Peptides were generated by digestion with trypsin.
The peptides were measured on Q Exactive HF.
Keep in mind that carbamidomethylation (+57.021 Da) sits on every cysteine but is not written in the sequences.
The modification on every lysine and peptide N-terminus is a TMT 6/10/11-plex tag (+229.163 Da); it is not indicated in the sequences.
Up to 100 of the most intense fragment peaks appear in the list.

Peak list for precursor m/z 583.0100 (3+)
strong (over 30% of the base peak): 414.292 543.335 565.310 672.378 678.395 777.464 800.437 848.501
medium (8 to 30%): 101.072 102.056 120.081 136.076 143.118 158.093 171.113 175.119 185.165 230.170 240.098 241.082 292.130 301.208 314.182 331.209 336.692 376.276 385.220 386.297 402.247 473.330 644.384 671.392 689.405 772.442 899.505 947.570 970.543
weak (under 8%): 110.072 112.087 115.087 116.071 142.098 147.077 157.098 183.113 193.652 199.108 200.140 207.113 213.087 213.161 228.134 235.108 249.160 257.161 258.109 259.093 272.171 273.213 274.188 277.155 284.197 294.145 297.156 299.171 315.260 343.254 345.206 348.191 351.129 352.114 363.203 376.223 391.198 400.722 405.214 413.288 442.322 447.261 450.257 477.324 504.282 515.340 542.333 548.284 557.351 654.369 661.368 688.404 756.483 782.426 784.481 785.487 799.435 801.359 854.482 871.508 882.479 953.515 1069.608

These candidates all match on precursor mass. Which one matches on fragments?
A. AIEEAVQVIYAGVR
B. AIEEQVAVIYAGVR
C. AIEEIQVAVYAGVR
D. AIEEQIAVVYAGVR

The answer is AIEEQVAVIYAGVR, option B.

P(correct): 0.90
Matched peaks: 800.437 (b5); 543.335 (b3); 672.378 (b4); 565.310 (y5); 414.292 (b2); 678.395 (y6); 848.501 (y8); 777.464 (y7); 175.119 (y1); 301.208 (b1); 102.056 (immonium E); 402.247 (y4); 230.170 (whole tag); 772.442 (a5); 136.076 (immonium Y); 899.505 (b6); 101.072 (immonium Q); 171.113 (internal VA); 644.384 (a4); 331.209 (y3); 970.543 (b7); 314.182 (y3-NH3); 158.093 (y1-NH3); 240.098 (internal EQ-H2O); 292.130 (internal YAG); 385.220 (y4-NH3); 241.082 (internal EE-H2O); 947.570 (y9); 185.165 (internal VI-CO); 143.118 (internal VA-CO); 386.297 (a2); 548.284 (y5-NH3); 249.160 (internal IY-CO); 284.197 (internal AVI); 515.340 (a3); 273.213 (a1); 277.155 (internal IY); 257.161 (y2-NH3); 258.109 (internal EQ); 391.198 (internal YAGV); 235.108 (internal YA); 213.161 (internal VI); 654.369 (b4-H2O); 228.134 (internal QV); 782.426 (b5-H2O); 207.113 (internal YA-CO); 376.223 (internal VIY); 157.098 (internal GV); 871.508 (a6); 405.214 (internal IYAG); 112.087 (immonium R-NH3); 274.188 (y2); 953.515 (b7-NH3); 882.479 (b6-NH3); 259.093 (internal EE); 447.261 (internal AVIY); 661.368 (y6-NH3); 1069.608 (b8); 348.191 (internal IYA); 200.140 (internal QV-CO); 299.171 (internal QVA)